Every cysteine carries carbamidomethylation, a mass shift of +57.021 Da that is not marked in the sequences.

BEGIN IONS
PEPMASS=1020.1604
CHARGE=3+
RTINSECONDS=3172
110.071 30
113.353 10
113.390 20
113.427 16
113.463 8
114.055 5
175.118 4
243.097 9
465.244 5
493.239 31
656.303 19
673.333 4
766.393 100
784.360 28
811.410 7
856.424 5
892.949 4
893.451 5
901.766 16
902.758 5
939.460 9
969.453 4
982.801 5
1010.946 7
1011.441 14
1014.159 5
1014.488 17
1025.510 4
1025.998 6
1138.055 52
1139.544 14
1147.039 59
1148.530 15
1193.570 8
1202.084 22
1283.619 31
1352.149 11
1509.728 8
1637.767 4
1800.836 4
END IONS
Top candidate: [Acetyl]-AELHYQPQHQYPLRYPNDPHQQTR
How sure: 0.90
Lower-ranked matches: none found
Mods: acetylation on the N-terminus
Calculated monoisotopic mass: 3057.4594 Da
Error: -0.0 ppm
Intensity explained: 76%
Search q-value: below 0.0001
Explained peaks:
175.12,y1
766.39,y6
811.41,y13(2+)
892.95,y14(2+)
1025.51,y16(2+)
1138.06,y18(2+)
1202.08,y19(2+)
1283.62,y20(2+)
1352.15,y21(2+)
901.77,y21(3+)
939.46,y22(3+)
114.06,b1
243.10,b2
493.24,b4
656.30,b5
784.36,b6
1147.04,b18(2+)
1193.57,y19-NH3(2+)
893.45,b14-H2O(2+)
465.24,a4
1014.16,precursor-H2O(3+)
1014.49,precursor-NH3(3+)
110.07,imm H

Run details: Experimental condition: material: tempeh; extract: SDS lysate, S-Trap tryptic peptides. Proteolysis was carried out with trypsin. Mass spectrometer: Orbitrap Exploris 480. Fragmentation method: HCD.